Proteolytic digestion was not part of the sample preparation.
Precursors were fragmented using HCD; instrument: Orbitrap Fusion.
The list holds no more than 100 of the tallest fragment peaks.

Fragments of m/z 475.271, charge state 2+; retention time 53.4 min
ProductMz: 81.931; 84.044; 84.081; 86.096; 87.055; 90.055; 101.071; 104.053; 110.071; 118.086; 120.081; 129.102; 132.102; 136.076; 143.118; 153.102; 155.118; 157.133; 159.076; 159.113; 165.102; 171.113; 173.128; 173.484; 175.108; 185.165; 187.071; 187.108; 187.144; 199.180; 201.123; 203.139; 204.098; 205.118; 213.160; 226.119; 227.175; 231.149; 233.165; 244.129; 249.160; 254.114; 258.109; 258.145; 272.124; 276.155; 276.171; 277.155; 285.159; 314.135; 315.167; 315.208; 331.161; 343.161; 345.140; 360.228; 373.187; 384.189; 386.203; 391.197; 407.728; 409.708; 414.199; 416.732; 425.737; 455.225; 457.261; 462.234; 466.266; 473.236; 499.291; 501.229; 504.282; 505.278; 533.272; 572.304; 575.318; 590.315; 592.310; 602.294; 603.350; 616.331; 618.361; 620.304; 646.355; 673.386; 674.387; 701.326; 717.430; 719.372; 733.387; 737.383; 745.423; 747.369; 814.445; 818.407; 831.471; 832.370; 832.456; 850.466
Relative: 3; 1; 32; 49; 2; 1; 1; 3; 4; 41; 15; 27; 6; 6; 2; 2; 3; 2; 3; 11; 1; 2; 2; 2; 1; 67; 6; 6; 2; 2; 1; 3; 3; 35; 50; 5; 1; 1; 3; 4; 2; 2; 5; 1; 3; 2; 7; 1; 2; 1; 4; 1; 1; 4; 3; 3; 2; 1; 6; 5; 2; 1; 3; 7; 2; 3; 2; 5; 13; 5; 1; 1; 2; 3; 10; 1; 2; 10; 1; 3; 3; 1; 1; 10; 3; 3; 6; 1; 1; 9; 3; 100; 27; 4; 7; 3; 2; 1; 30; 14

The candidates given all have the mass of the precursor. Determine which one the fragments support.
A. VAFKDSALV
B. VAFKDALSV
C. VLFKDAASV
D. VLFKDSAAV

Choose C, VLFKDAASV. Matched b and y ions: 7 for A, 8 for B, 14 for C and 10 for D.

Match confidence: confident, 99%
Interpreted peaks:
118.086  y1
205.118  y2
276.155  y3
590.315  y6
737.383  y7
850.466  y8
425.737  y8(2+)
213.160  b2
360.228  b3
603.350  b5
674.387  b6
745.423  b7
832.456  b8
416.732  b8(2+)
187.108  y2-18
258.145  y3-18
572.304  y6-18
719.372  y7-18
814.445  b8-18
407.728  b8-18(2+)
185.165  a2
717.430  a7
466.266  parent-18(2+)
159.076  int. AS
187.071  int. DA
244.129  int. KD
258.109  int. DAA
276.171  int. FK
315.167  int. KDA
345.140  int. DAAS
386.203  int. KDAA
391.197  int. FKD
462.234  int. FKDA
504.282  int. LFKD
84.081  immonium K-17
86.096  immonium L/I
120.081  immonium F